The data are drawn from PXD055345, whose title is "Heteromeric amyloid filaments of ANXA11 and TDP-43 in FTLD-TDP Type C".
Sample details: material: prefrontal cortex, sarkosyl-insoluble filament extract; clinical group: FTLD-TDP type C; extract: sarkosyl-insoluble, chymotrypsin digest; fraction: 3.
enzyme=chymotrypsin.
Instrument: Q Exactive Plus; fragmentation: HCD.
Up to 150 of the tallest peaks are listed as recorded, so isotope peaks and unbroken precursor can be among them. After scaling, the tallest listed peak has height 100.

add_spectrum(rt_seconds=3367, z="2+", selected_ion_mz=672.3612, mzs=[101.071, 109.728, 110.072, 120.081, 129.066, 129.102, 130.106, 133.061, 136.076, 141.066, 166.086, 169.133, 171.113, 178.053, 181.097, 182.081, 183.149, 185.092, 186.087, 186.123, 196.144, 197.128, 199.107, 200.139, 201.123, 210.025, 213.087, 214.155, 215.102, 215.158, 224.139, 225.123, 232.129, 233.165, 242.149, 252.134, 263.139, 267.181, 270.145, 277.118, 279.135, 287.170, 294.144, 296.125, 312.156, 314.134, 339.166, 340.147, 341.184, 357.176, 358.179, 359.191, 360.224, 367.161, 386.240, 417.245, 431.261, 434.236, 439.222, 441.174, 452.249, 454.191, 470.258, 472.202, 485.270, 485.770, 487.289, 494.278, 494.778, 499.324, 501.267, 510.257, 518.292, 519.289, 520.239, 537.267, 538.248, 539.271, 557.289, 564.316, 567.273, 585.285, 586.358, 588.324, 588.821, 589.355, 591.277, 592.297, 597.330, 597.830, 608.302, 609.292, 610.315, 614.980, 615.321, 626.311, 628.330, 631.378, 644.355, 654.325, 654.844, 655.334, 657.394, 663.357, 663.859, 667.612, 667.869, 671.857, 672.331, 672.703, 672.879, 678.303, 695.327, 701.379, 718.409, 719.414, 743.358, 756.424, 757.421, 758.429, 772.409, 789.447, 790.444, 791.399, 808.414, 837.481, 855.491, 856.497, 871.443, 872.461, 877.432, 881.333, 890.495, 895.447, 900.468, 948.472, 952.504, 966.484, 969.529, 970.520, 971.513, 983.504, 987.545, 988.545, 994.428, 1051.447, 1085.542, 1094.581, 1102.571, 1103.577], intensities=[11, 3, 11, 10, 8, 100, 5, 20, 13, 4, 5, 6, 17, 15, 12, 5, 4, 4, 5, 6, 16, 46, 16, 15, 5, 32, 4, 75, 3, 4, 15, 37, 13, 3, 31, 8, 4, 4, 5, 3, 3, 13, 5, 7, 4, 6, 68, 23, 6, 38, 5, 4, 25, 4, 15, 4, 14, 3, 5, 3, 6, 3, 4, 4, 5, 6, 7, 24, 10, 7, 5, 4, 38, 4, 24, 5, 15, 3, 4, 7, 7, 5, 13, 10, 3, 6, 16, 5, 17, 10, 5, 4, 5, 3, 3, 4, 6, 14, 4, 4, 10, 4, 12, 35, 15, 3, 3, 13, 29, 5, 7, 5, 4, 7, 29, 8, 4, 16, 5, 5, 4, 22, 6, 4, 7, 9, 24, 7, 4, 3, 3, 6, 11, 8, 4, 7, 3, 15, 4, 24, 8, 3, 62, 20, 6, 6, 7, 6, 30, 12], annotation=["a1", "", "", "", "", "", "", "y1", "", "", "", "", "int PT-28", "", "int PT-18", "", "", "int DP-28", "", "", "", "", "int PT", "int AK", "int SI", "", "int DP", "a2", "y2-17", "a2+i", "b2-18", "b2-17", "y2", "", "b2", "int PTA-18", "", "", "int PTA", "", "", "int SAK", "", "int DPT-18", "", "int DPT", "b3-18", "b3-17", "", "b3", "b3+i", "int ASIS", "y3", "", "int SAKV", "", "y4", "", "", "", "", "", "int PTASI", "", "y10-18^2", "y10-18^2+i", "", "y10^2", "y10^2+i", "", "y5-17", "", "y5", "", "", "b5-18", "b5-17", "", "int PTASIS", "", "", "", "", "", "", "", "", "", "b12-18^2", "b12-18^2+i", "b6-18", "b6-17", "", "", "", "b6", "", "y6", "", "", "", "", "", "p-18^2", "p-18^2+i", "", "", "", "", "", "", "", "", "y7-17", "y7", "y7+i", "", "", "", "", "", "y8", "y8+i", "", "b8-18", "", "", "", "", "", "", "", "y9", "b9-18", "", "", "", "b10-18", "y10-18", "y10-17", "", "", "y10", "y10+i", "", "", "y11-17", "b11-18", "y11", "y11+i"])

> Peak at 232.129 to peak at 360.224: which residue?
The residue mass of lysine (K) is 128.095, which matches the gap of 128.095.

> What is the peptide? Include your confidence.
QLDPTASISAKVN
Reliability: very high, 99%

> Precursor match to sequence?
Since the calculated m/z is 672.3619, the error works out to -1.0 ppm.